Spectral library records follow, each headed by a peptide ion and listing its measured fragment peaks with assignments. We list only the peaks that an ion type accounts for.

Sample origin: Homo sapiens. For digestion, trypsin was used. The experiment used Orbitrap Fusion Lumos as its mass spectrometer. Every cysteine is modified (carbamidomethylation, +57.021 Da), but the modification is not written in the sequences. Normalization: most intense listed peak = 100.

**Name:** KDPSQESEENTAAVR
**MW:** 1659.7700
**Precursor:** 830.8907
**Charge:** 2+
      M/Z      Int.       ion
  175.118        30       y1+
  631.349        37       y6+
  709.333       100     y13++
  760.399        31       y7+
  889.432        35       y8+
  976.459        77       y9+
 1105.512        69      y10+
 1233.578        51      y11+
 1320.586        52      y12+
 1417.636        93      y13+
Estimated confidence: confident, 99%